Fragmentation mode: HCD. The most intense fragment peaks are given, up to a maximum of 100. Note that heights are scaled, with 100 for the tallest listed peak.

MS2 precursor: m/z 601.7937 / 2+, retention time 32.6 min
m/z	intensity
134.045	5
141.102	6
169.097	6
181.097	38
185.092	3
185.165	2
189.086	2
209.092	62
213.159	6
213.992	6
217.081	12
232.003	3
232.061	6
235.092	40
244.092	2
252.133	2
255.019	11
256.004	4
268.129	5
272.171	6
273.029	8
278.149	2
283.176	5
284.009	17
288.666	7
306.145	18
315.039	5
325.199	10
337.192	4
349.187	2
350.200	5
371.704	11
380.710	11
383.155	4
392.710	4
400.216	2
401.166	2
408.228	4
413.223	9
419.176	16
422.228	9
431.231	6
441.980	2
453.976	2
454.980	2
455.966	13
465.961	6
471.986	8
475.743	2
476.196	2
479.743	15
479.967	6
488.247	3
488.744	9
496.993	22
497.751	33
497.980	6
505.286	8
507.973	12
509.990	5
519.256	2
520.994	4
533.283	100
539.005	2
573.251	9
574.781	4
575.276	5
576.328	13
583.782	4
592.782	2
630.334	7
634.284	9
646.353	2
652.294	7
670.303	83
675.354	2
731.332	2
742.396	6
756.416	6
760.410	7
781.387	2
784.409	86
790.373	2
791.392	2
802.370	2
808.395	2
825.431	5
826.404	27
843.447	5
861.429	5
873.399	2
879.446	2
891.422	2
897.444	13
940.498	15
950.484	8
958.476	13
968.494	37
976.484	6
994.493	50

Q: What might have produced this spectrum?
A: [Gln->pyro-Glu]-QPPARPPGPSTD
Conf.: very high, 99%
Runners-up: none found

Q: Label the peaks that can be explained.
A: {"533.283": "b5", "784.409": "b8", "670.303": "y7", "209.092": "b2", "994.493": "y10", "235.092": "y2", "181.097": "a2", "968.494": "b10", "497.751": "y10++", "826.404": "y8", "306.145": "b3", "419.176": "y4", "940.498": "a10", "576.328": "int. PARPPG", "897.444": "y9", "217.081": "y2-H2O", "325.199": "int. PAR", "573.251": "y6", "488.744": "y10-H2O++", "950.484": "b10-H2O", "505.286": "a5", "652.294": "y7-H2O", "630.334": "b6", "141.102": "int. PA-CO", "976.484": "y10-H2O", "169.097": "int. PA", "756.416": "a8", "134.045": "y1", "392.710": "b8++", "185.092": "int. PS", "808.395": "y8-H2O", "592.782": "p-H2O++", "401.166": "y4-H2O", "278.149": "a3", "349.187": "int. PPGP", "475.743": "b10-H2O++", "476.196": "y5", "189.086": "int. ST", "252.133": "int. PPG"}

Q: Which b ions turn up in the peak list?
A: b2, b3, b5, b6, b8 and b10.